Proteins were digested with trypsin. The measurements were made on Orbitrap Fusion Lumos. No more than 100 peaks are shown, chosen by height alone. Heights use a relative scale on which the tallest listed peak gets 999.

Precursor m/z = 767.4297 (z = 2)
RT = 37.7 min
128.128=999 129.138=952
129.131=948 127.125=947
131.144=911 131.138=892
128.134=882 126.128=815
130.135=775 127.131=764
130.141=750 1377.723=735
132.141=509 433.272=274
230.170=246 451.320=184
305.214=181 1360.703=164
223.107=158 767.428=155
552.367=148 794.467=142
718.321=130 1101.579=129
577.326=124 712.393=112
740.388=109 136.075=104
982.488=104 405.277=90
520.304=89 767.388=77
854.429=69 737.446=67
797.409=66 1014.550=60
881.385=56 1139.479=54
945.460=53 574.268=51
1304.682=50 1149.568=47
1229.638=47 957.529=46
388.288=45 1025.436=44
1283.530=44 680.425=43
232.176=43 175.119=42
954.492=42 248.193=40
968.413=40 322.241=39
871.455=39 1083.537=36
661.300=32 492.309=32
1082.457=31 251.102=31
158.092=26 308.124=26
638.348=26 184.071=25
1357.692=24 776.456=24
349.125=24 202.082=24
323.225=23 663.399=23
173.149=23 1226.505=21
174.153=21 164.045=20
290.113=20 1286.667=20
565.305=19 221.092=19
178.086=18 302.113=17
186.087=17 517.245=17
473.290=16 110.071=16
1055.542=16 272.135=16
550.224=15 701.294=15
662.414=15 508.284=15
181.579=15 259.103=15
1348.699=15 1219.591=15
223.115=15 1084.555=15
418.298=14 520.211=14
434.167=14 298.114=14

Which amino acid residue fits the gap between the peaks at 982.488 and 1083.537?
Between the peaks lies a gap of 101.049, matching threonine (T), for which the residue mass is 101.048.

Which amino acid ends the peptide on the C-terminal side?
The residue is lysine (K).

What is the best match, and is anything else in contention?
[TMTpro]-QSGYGGQTK[TMTpro], probability 0.99

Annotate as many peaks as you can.
126.128 [reporter ion] | 127.125 [reporter ion] | 127.131 [reporter ion] | 128.128 [reporter ion] | 128.134 [reporter ion] | 129.131 [reporter ion] | 129.138 [reporter ion] | 130.135 [reporter ion] | 130.141 [reporter ion] | 131.138 [reporter ion] | 131.144 [reporter ion] | 132.141 [reporter ion] | 136.075 [imm(Y)] | 290.113 [int SGY-H2O] | 305.214 [cleaved tag] | 308.124 [int SGY] | 405.277 [a1+] | 433.272 [b1+] | 451.320 [y1+] | 492.309 [a2+] | 520.304 [b2+] | 552.367 [y2+] | 577.326 [b3+] | 662.414 [y3-H2O+] | 663.399 [y3-NH3+] | 680.425 [y3+] | 712.393 [a4+] | 737.446 [y4+] | 740.388 [b4+] | 767.428 [p++] | 776.456 [y5-H2O+] | 794.467 [y5+] | 797.409 [b5+] | 854.429 [b6+] | 954.492 [a7+] | 957.529 [y6+] | 982.488 [b7+] | 1014.550 [y7+] | 1055.542 [a8+] | 1083.537 [b8+] | 1084.555 [y8-NH3+] | 1101.579 [y8+]

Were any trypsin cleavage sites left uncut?
No site was missed.

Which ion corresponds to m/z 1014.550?
The ion y7+ gives the peak at m/z 1014.550; it corresponds to the last 7 residues (GYGGQTK), charge 1+.

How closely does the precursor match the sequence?
The theoretical value, m/z 767.4295, yields a relative error of +0.3 ppm.